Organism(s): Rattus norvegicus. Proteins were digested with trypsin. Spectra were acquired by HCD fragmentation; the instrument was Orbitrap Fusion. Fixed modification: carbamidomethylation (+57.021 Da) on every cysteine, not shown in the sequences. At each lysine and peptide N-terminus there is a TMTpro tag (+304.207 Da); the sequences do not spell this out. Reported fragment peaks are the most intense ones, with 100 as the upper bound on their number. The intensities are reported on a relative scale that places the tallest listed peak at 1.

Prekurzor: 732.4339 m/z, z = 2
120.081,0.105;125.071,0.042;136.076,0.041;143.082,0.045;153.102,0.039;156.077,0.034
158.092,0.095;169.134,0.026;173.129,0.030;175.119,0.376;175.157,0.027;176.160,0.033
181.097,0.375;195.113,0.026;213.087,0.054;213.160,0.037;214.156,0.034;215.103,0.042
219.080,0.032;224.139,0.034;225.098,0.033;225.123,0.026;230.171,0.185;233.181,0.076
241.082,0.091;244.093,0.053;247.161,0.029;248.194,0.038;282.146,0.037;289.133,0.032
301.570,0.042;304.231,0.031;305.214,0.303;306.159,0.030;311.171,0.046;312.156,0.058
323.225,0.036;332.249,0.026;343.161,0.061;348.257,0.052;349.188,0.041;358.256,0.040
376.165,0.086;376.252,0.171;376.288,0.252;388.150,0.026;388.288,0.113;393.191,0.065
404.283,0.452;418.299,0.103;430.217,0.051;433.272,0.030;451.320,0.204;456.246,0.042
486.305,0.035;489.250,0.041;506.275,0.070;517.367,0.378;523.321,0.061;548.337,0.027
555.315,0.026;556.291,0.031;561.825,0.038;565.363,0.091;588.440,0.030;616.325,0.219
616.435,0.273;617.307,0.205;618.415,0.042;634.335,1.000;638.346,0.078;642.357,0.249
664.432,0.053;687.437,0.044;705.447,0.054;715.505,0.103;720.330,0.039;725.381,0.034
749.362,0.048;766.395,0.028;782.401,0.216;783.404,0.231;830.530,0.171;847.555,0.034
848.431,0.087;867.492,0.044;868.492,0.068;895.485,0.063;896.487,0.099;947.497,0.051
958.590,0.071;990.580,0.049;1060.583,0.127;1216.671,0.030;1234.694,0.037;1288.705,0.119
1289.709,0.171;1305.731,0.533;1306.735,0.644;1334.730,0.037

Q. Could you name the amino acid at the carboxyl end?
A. Arginine (R).

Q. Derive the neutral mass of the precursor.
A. 1462.853 Da; that is (m/z − 1.00728) times 2.

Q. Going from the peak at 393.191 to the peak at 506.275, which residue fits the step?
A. The distance between the peaks is 113.084, which fits the residue mass of leucine or isoleucine (L/I), 113.084.

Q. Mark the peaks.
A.
y1 +R 175.119
y2 +M 306.159
y3 +S 393.191
y4 +L 506.275
y5 +Q 634.335
y6 +D 749.362
y7 +V 848.431
y8 +V 947.497
y9 +L 1060.583
b1 +V 404.283
b2 +L 517.367
b3 +V 616.435
b4 +V 715.505
b5 +D 830.530
b6 +Q 958.590
y1-NH3 158.092
y2-NH3 289.133
y3-NH3 376.165
y4-NH3 489.250
y5-H2O 616.325
y5-NH3 617.307
a1 376.288
a3 588.440
internal-VDQ 343.161
internal-VDQL 456.246
cleaved tag 305.214

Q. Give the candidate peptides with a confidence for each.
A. VLVVDQLSMR
Confidence: 99%

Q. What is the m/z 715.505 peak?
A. m/z 715.505, ion b4, the first 4 residues (VLVV), charge 1+.

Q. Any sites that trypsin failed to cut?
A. None were missed.

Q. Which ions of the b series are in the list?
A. b1, b2, b3, b4, b5 and b6.

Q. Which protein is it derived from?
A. Syntaxin-binding protein 1 (Stxbp1, P61765), residues 30 to 39.